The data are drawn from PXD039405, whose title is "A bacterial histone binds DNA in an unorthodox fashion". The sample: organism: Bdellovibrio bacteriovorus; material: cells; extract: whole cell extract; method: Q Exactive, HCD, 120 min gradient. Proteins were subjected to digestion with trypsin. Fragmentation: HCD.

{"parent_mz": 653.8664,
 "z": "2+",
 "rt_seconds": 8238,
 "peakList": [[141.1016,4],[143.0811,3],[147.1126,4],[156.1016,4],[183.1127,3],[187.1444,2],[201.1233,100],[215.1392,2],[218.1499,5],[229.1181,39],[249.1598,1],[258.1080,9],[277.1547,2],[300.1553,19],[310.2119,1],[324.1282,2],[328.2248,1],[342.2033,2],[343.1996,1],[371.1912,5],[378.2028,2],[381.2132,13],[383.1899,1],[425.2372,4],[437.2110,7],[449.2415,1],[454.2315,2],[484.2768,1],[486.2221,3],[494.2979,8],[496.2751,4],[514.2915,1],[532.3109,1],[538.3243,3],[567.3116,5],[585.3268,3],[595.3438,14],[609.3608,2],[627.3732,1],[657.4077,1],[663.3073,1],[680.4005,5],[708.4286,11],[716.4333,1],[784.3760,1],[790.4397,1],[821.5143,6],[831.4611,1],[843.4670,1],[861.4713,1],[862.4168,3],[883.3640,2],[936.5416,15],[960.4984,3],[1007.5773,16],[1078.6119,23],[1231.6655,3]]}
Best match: DIAADLLTLYAK
Confidence: secure
Mods: none
Calculated mass: 1305.7180 Da
Precursor neutral mass: 1305.718 Da
Order taken from the database: D1-I2
What each peak is: 147.1126 y1, 218.1499 y2, 381.2132 y3, 494.2979 y4, 595.3438 y5, 708.4286 y6, 821.5143 y7, 936.5416 y8, 1007.5773 y9, 1078.6119 y10, 229.1181 b2, 300.1553 b3, 371.1912 b4, 486.2221 b5, 201.1233 a2, 343.1996 a4, 143.0811 int(AA), 187.1444 int(LT-CO), 215.1392 int(LT), 249.1598 int(LY-CO), 258.1080 int(AAD), 277.1547 int(LY), 310.2119 int(LLT-H2O), 328.2248 int(LLT), 342.2033 int(DLL), 378.2028 int(TLY), 449.2415 int(TLYA)